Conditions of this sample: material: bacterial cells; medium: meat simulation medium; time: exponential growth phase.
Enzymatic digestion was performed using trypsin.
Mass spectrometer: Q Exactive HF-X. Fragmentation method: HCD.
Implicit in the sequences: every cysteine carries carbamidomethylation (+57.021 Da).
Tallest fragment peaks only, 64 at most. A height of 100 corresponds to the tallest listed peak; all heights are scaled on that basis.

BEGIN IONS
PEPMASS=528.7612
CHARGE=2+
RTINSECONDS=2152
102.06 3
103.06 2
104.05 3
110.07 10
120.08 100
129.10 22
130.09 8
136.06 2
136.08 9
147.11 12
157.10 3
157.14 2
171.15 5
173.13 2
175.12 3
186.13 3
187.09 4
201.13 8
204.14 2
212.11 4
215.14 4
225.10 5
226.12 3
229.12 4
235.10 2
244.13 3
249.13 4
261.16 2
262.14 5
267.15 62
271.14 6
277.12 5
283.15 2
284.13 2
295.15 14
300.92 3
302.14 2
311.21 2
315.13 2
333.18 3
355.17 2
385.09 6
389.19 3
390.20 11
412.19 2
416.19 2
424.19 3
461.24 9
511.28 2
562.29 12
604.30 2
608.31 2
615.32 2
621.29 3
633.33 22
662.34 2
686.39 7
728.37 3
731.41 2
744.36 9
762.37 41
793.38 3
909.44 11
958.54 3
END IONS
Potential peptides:
1. FFEATAGADK, probability 0.99
Monoisotopic mass: 1055.4924 Da; Mass error: +14.6 ppm; Bond coverage: 9 of 9; Organism: Brochothrix thermosphacta; Measured neutral mass: 1055.508 Da; Residues whose order the peaks leave open: none
Fragment assignments:
- imm E, 102.06
- imm F, 120.08
- y1-H2O, 129.10
- y1-NH3, 130.09
- y1, 147.11
- y2-H2O, 244.13
- int FE-CO, 249.13
- y2, 262.14
- a2, 267.15
- int FE, 277.12
- int EAT-H2O, 284.13
- b2, 295.15
- int EAT, 302.14
- int AGAD, 315.13
- y3, 333.18
- y4, 390.20
- b3, 424.19
- y5, 461.24
- y6, 562.29
- y7-H2O, 615.32
- y7, 633.33
- y8-H2O, 744.36
- y8, 762.37
- y9, 909.44